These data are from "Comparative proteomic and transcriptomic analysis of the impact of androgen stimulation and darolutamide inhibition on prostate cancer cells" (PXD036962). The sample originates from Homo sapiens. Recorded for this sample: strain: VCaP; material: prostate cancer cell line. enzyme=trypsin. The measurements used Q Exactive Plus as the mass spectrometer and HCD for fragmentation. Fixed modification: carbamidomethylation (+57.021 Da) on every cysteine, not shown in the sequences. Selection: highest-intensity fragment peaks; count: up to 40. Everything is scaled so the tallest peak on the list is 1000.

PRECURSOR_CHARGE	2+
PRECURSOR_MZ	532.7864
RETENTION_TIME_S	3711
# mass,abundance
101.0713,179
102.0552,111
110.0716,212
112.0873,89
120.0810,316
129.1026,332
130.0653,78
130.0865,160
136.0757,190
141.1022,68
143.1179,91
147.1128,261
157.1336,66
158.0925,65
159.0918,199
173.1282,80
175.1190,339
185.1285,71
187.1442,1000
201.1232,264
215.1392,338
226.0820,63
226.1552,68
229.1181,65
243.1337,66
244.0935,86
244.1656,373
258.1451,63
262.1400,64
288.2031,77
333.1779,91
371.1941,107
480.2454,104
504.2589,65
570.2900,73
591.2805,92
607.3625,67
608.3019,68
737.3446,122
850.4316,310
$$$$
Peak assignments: 147.1128 (y1 +K); 262.1400 (y2 +D); 333.1779 (y3 +A); 480.2454 (y4 +F); 608.3019 (y5 +Q); 737.3446 (y6 +E); 850.4316 (y7 +L); 215.1392 (b2 +TL); 129.1026 (y1-H2O); 130.0865 (y1-NH3); 591.2805 (y5-NH3); 187.1442 (a2); 243.1337 (internal LE); 371.1941 (internal LEQ); 101.0713 (immonium Q); 102.0552 (immonium E); 120.0810 (immonium F)
Leading candidate: TLLEQFADK [very strong]
Mods: none
Molecular formula: C48H77N11O16
Mass error: +3.1 ppm
Intensity explained: 57%
Bond coverage: 7 of 8
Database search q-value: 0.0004
Protein match: Ubiquitin carboxyl-terminal hydrolase 28 (USP28, Q96RU2)
Location: 845-853